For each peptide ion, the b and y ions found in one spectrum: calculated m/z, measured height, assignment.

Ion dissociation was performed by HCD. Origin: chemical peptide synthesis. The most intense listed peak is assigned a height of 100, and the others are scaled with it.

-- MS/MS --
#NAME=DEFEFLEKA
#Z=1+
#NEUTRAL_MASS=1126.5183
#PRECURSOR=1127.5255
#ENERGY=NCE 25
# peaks
218.150   15 <y2>
245.077   8 <b2>
347.193   19 <y3>
392.145   22 <b3>
460.277   33 <y4>
521.188   80 <b4>
607.345   39 <y5>
668.256   100 <b5>
736.388   10 <y6>
781.340   98 <b6>
883.456   19 <y7>
910.383   69 <b7>
1012.499   19 <y8>
1038.478   13 <b8>

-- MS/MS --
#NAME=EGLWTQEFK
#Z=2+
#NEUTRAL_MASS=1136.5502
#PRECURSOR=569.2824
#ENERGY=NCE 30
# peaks
147.113   13 <y1>
187.071   23 <b2>
294.181   23 <y2>
300.155   7 <b3>
419.708   8 <y6(2+)>
423.224   13 <y3>
476.250   2 <y7(2+)>
486.235   3 <b4>
551.282   28 <y4>
652.330   100 <y5>
838.409   67 <y6>
951.493   7 <y7>
1008.515   6 <y8>

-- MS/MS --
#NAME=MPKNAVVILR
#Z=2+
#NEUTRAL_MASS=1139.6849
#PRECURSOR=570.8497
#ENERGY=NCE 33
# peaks
175.119   15 <y1>
229.101   9 <b2>
288.203   5 <y2>
357.195   12 <b3>
401.287   7 <y3>
456.803   57 <y8(2+)>
471.238   6 <b4>
500.355   22 <y4>
505.329   96 <y9(2+)>
542.276   6 <b5>
599.424   27 <y5>
641.344   3 <b6>
670.461   39 <y6>
740.412   2 <b7>
784.504   100 <y7>
853.496   2 <b8>
912.599   42 <y8>
1009.652   23 <y9>

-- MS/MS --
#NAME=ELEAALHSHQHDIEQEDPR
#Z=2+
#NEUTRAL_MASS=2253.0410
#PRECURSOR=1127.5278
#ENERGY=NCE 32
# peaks
175.119   5 <y1>
272.172   100 <y2>
514.251   3 <b5>
627.335   1 <b6>
644.300   2 <y5>
764.394   3 <b7>
773.342   1 <y6>
814.364   3 <y13(2+)>
851.426   2 <b8>
886.427   3 <y7>
906.425   1 <y15(2+)>
941.943   1 <y16(2+)>
988.485   2 <b9>
1001.453   2 <y8>
1116.543   3 <b10>
1138.512   2 <y9>
1253.602   1 <b11>
1266.571   2 <y10>
1368.629   3 <b12>
1403.630   3 <y11>
1490.662   4 <y12>
1627.721   2 <y13>
1982.884   11 <b17>

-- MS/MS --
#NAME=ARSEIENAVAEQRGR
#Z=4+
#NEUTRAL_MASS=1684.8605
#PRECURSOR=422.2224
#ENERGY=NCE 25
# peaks
158.092   2 <b3(2+)>
222.614   3 <b4(2+)>
228.146   2 <b2>
258.654   9 <y4(2+)>
272.488   2 <y7(3+)>
279.156   2 <b5(2+)>
315.178   1 <b3>
323.175   6 <y5(2+)>
334.181   2 <y9(3+)>
343.677   6 <b6(2+)>
358.694   99 <y6(2+)>
400.698   6 <b7(2+)>
408.228   86 <y7(2+)>
436.217   8 <b8(2+)>
443.746   52 <y8(2+)>
444.220   52 <b4>
500.768   100 <y9(2+)>
557.304   40 <b5>
565.289   19 <y10(2+)>
686.347   11 <b6>
800.390   6 <b7>
871.427   3 <b8>

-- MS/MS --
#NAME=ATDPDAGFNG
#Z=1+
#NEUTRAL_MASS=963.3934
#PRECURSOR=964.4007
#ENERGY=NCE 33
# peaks
173.092   11 <b2>
190.082   41 <y2>
288.119   25 <b3>
394.172   14 <y4>
465.209   17 <y5>
500.199   27 <b5>
571.236   68 <b6>
628.257   49 <b7>
677.289   100 <y7>
775.326   38 <b8>
792.316   13 <y8>

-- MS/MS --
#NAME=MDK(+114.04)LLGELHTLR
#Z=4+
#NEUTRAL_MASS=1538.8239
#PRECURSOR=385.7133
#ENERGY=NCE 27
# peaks
175.119   11 <y1>
247.075   9 <b2>
263.658   20 <y4(2+)>
288.203   9 <y2>
320.200   27 <y5(2+)>
384.722   5 <y6(2+)>
389.251   34 <y3>
413.233   100 <y7(2+)>
469.775   53 <y8(2+)>
470.268   26 <y11(3+)>
489.213   13 <b3>
526.310   53 <y4>
602.297   15 <b4>
639.394   18 <y5>
768.436   5 <y6>
825.458   18 <y7>

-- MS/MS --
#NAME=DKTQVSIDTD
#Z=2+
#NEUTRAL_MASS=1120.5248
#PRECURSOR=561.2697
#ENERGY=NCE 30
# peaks
134.045   39 <y1>
235.092   100 <y2>
244.129   26 <b2>
330.172   9 <b6(2+)>
345.177   9 <b3>
350.119   33 <y3>
444.227   3 <b8(2+)>
463.203   2 <y4>
473.235   21 <b4>
494.751   17 <b9(2+)>
550.235   13 <y5>
572.304   58 <b5>
649.304   5 <y6>
659.336   20 <b6>
772.420   27 <b7>
887.447   64 <b8>
988.495   5 <b9>